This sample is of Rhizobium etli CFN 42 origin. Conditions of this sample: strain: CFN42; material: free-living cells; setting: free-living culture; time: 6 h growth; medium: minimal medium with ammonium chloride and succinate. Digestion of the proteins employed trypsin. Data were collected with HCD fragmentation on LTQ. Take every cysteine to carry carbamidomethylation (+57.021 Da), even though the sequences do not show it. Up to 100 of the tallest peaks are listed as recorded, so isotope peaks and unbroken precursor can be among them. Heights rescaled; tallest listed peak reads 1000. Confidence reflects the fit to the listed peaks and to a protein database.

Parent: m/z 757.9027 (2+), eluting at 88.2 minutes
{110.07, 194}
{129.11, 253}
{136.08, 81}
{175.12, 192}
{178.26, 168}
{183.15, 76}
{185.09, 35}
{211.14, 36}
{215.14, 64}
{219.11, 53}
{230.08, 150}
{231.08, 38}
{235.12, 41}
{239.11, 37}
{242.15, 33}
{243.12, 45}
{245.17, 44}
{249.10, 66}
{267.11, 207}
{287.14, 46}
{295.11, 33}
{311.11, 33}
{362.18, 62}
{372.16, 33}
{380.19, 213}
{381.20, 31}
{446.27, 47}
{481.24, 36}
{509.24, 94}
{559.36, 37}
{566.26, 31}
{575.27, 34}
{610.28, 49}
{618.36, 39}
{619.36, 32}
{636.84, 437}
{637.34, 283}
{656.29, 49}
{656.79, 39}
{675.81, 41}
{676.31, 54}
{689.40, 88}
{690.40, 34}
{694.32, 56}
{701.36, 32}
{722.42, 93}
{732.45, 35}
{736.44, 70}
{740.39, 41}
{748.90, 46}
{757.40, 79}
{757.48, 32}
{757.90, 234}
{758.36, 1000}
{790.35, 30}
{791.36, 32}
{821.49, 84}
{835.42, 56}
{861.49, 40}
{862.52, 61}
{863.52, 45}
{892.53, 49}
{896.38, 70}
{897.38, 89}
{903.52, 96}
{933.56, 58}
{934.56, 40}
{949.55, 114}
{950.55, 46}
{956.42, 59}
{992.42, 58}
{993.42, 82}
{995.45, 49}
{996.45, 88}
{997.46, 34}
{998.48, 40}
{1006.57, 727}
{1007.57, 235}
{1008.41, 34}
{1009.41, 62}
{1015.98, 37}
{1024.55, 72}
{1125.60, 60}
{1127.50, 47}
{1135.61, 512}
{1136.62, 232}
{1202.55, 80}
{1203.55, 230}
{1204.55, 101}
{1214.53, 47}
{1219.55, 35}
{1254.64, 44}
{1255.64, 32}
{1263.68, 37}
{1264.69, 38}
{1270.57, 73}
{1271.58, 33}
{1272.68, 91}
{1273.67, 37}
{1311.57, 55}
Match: LEHEGGAVYLTGLR
How sure: confident
Modifications: none
Chemical formula: C67H107N19O21
Precursor error: +1.3 ppm
Share of listed intensity explained: 46%
From protein: Hypothetical conserved protein (RHE_PF00104, Q2JZI9)
Position in protein: 290-303
Precursor neutral mass: 1513.791 Da
Order taken from the database: T11-L13
Ion assignments:
1006.57,y10
1135.61,y11
636.84,y12++
637.34,y12++ isotope
1007.57,y10 isotope
1136.62,y11 isotope
380.19,b3
267.11,int. EH
110.07,H immonium
175.12,y1
949.55,y9
509.24,b4
722.42,y6
1272.68,y12
821.49,y7
136.08,Y immonium
249.10,int. EH-H2O
215.14,a2
362.18,b3-H2O
694.32,b7
892.53,y8
446.27,y4
748.90,prec-H2O++
950.55,y9 isotope
559.36,y5
239.11,int. EH-CO
1273.67,y12 isotope
481.24,a4
701.36,y13++
381.20,b3 isotope
566.26,b5